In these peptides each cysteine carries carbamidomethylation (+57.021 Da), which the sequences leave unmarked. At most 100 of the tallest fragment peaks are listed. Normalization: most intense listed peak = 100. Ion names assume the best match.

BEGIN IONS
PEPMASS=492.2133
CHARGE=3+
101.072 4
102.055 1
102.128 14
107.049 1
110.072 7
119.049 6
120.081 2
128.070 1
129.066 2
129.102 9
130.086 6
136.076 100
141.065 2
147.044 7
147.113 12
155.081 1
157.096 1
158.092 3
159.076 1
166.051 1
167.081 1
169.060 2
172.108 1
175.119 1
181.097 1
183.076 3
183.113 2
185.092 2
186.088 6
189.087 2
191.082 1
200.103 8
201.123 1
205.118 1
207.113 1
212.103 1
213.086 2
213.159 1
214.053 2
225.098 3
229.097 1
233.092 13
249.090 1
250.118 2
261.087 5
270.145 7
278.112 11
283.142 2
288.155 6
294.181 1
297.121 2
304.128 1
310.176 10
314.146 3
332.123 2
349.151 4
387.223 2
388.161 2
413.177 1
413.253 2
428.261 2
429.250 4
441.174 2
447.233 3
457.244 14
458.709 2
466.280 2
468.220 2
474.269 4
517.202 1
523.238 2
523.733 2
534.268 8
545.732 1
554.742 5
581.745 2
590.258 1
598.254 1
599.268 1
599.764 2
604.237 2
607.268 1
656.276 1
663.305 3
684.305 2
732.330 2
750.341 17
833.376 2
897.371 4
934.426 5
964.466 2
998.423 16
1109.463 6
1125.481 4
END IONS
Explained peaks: y1 (147.11) | y2 (310.18) | y3 (447.23) | y4 (534.27) | y5 (663.31) | y6 (750.34) | y7 (897.37) | y8 (998.42) | y10++ (599.27) | y11++ (656.28) | b2 (278.11) | b3 (349.15) | y1-H2O (129.10) | y1-NH3 (130.09) | y6-H2O (732.33) | y7-CH4SO (833.38) | y8-CH4SO (934.43) | y9-NH3 (1109.46) | y9-H2O++ (554.74) | y10-H2O++ (590.26) | b2-NH3 (261.09) | b3-NH3 (332.12) | a2 (250.12) | int(NA-CO) (158.09) | int(AQ-CO) (172.11) | int(NA) (186.09) | int(AQ) (200.10) | int(SH) (225.10) | int(TM(+15.99)) (249.09) | int(NAQ) (314.15) | int(SHY) (388.16) | int(SESH) (441.17) | int(ESHY) (517.20) | immonium Q (101.07) | immonium E (102.06) | immonium H (110.07) | immonium Y (136.08) | y10++ M+1 (599.76)
Candidate peptides: {"YNAQTM(+15.99)SESHYK": 0.99}
PTMs: oxidation on M6
Chemical formula: C62H91N17O23S
Theoretical neutral mass: 1473.6194 Da
Precursor error: -0.9 ppm
Share of listed intensity explained: 65%
Bond coverage: 11 of 11
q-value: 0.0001
Source protein: Nebulin isoform X1 (neb, A0AC58GGB3)
Location: 1258-1269
Organism: Danio rerio
Measured neutral mass: 1473.618 Da

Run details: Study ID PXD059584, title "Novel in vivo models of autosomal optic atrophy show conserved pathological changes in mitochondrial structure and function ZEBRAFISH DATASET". Species sampled: Danio rerio. The proteins were cleaved with trypsin. Data acquired on Q Exactive. Peaks come from MaxQuant's processed lists, in which most multiply charged fragments are given as 1+.